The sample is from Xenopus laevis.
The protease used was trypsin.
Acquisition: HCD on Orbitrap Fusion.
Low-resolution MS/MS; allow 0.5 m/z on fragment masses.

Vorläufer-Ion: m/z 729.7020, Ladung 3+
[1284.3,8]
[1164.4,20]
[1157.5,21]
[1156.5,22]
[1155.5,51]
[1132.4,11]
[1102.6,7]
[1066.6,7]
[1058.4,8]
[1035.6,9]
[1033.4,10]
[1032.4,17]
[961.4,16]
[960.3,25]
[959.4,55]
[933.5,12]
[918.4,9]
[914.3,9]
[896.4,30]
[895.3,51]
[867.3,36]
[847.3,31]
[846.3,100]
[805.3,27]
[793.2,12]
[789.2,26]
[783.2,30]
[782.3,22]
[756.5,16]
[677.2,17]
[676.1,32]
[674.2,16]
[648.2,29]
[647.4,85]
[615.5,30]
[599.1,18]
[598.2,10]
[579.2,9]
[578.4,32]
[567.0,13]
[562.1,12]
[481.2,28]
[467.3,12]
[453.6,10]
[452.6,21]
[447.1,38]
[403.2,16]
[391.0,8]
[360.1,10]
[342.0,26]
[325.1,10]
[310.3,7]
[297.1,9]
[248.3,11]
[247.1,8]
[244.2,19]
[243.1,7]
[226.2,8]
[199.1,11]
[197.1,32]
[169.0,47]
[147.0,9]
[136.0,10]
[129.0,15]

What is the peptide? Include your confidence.
IM[Oxidation]DQAVMVGAPVIGLNDSGGAR
Probability correct: 95%

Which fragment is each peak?
360.1 y4+, 447.1 y5+, 562.1 y6+, 676.1 y7+, 789.2 y8+, 846.3 y9+, 959.4 y10+, 1058.4 y11+, 1155.5 y12+, 578.4 y12++, 674.2 b6+, 805.3 b7+, 403.2 b7++, 1032.4 b10+, 756.5 b15++, 914.3 b18++, 342.0 y4-H2O+, 243.1 b2-H2O+, 677.2 y7+ iso1, 847.3 y9+ iso1, 960.3 y10+ iso1, 1033.4 b10+ iso1, 1156.5 y12+ iso1

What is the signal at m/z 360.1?
That peak, m/z 360.1, is y4+: the last 4 residues (GGAR), charge 1+.